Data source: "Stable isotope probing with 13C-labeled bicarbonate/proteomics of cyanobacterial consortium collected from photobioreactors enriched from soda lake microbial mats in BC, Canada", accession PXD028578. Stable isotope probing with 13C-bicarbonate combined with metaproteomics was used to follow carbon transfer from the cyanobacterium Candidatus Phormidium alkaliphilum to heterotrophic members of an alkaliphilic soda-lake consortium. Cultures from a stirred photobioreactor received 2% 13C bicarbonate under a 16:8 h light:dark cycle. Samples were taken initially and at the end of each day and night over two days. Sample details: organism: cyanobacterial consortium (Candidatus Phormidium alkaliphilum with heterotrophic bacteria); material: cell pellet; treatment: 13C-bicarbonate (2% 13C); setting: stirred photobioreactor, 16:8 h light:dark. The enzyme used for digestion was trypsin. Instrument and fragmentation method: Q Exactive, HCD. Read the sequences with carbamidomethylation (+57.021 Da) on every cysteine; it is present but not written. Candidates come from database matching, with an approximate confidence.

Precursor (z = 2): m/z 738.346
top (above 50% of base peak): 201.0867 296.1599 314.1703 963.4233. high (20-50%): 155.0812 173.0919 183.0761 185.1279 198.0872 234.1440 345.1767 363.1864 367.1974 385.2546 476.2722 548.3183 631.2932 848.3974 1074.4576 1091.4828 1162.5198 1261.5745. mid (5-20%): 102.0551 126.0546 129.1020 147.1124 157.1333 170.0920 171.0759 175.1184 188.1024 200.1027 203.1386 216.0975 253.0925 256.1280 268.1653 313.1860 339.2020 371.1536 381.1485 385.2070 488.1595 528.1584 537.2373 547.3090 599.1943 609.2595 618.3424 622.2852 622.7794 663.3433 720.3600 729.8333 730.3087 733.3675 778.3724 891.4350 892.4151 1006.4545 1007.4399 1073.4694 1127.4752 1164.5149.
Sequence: EALAQDDDAAIESK (high)
Monoisotopic mass: 1474.6787 Da | Matched intensity: 64% | Bond coverage: 12 of 13 | Observed mass: 1474.677 Da | Residues the ladder does not order: E1-A2
Fragment assignments:
- 102.06: a1
- 129.10: y1-H2O
- 147.11: y1
- 157.13: int. AL-CO
- 173.09: a2
- 183.08: b2-H2O
- 185.13: int. AL
- 200.10: int. AQ
- 201.09: b2
- 234.14: y2
- 296.16: b3-H2O
- 313.19: int. LAQ
- 314.17: b3
- 345.18: y3-H2O
- 363.19: y3
- 367.20: b4-H2O
- 385.21: b4
- 476.27: y4
- 537.24: y10-H2O++
- 547.31: y5
- 618.34: y6
- 729.83: precursor-NH3++
- 733.37: y7
- 848.40: y8
- 963.42: y9
- 1073.47: y10-H2O
- 1074.46: y10-NH3
- 1091.48: y10
- 1162.52: y11